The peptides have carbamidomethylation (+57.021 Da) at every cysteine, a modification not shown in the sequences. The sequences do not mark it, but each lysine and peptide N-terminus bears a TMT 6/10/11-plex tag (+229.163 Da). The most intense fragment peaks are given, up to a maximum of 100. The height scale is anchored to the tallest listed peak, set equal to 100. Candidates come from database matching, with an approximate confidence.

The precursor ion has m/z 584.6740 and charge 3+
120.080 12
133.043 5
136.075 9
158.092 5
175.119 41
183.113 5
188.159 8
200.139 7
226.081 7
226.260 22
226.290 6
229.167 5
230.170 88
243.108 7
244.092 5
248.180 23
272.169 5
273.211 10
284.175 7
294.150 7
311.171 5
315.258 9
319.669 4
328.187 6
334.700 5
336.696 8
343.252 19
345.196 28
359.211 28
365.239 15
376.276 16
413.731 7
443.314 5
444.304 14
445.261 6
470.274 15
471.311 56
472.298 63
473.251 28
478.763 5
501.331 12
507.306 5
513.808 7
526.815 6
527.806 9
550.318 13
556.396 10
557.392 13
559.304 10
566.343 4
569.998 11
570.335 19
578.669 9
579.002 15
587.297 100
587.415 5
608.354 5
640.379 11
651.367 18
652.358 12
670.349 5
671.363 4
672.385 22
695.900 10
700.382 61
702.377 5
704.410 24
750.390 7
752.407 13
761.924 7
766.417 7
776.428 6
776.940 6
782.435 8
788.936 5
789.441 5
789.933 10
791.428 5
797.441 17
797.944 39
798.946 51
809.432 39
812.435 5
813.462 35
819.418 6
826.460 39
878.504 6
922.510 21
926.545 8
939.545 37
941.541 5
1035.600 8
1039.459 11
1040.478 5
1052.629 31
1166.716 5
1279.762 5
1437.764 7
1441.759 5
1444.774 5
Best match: DQLRAIYEVLFR (weak, 50%)
Peak assignments: 120.080 is F immonium; 136.075 is Y immonium; 158.092 is y1-NH3; 175.119 is y1; 230.170 is whole tag; 345.196 is b1; 413.731 is y6^2+; 445.261 is a2; 470.274 is y7^2+; 473.251 is b2; 578.669 is p-H2O^3+; 579.002 is p-NH3^3+; 640.379 is y10^2+; 695.900 is y11-NH3^2+; 704.410 is y11^2+; 789.441 is b11^2+; 809.432 is y6-NH3; 813.462 is b5; 826.460 is y6; 922.510 is y7-NH3; 926.545 is b6; 939.545 is y7; 1279.762 is y10

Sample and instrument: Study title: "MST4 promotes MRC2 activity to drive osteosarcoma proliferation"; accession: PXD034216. Derived from Homo sapiens. Recorded for this sample: strain: SaOS-2; material: osteosarcoma cells; tmt mix: MST4 overexpression and empty vector control, three replicates each. Proteins were cut into peptides with trypsin. The fragmentation method was HCD, and the measurements were made on Orbitrap Fusion.